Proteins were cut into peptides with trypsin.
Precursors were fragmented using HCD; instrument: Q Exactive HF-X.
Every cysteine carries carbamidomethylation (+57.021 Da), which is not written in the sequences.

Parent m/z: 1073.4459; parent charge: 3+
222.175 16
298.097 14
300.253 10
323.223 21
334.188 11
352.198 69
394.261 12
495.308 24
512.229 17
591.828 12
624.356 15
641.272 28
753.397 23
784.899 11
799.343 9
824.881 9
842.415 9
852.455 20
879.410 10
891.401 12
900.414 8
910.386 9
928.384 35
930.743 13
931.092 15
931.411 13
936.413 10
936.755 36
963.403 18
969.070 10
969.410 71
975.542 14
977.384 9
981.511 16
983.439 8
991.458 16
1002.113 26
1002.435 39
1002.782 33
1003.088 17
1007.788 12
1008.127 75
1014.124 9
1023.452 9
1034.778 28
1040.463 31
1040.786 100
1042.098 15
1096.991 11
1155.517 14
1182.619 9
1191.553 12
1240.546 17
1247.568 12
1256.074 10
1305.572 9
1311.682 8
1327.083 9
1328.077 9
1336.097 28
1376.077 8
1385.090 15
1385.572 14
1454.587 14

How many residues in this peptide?
Residue count: 27.

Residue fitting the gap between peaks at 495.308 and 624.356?
Peak-to-peak difference 129.048; matches glutamate (E), residue mass 129.043.

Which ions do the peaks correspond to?
222.175 -> y2+ +AK(+4), 323.223 -> y3+ +T, 394.261 -> y4+ +A, 495.308 -> y5+ +T, 624.356 -> y6+ +E, 753.397 -> y7+ +E, 852.455 -> y8+ +V, 981.511 -> y9+ +E, 891.401 -> y15++, 352.198 -> b3+ +TLH, 512.229 -> b4+ +C, 641.272 -> b5+ +E, 799.343 -> b7+ +GT, 928.384 -> b8+ +E, 1155.517 -> b10+ +IN, 591.828 -> y11-H3PO4++, 1311.682 -> y12-H3PO4+, 784.899 -> y14-H3PO4++, 824.881 -> y14-H2O++, 842.415 -> y15-H3PO4++, 1096.991 -> y19-H3PO4++, 1240.546 -> y22-H3PO4++, 1385.090 -> y24-H3PO4++, 334.188 -> b3-H2O+, 1023.452 -> b9-H2O+, 1454.587 -> b13-H3PO4+, 1040.786 -> precursor-H3PO4+++, 298.097 -> int. HC

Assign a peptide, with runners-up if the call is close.
1) TLHCEGTEINS(ph)DDEQES(ph)K(+4)EVEETATAK(+4) [0.99]